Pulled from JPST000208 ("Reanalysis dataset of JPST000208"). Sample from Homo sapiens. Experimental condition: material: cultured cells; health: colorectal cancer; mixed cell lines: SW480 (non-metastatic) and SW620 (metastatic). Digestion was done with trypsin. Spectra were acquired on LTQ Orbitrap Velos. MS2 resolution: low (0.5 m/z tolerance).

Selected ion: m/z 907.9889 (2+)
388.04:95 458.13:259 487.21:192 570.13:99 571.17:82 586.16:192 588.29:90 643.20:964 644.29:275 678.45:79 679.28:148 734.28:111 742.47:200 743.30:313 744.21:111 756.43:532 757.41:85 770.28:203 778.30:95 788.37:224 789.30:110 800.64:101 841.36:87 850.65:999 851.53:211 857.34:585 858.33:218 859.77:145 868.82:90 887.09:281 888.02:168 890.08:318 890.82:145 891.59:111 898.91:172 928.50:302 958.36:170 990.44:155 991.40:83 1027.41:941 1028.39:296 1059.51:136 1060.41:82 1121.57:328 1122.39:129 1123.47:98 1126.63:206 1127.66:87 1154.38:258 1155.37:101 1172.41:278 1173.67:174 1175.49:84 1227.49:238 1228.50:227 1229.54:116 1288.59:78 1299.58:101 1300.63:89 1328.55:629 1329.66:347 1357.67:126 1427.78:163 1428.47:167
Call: DSGKVTTVVATLGQGPER
Estimated confidence: almost certain
Molecular formula: C76H131N23O28
Bonds covered: 13 of 17
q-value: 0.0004
Neutral mass: 1813.963 Da
Peak assignments:
b(4)+	388.04
y(4)+	458.13
b(5)+	487.21
b(6)-H2O+	570.13
y(5)+	586.16
b(6)+	588.29
y(6)+	643.20
y(6)+ 13C	644.29
y(7)+	756.43
y(7)+ 13C	757.41
b(8)-H2O+	770.28
y(15)++	778.30
b(8)+	788.37
b(8)+ 13C	789.30
y(17)++	850.65
y(8)+	857.34
y(8)+ 13C	858.33
parent-H2O++	898.91
y(9)+	928.50
b(10)+	958.36
y(10)+	1027.41
y(10)+ 13C	1028.39
b(11)+	1059.51
b(11)+ 13C	1060.41
y(11)+	1126.63
y(11)+ 13C	1127.66
b(12)+	1172.41
y(12)+	1227.49
y(12)+ 13C	1228.50
y(13)+	1328.55
y(13)+ 13C	1329.66
b(14)+	1357.67
y(14)+	1427.78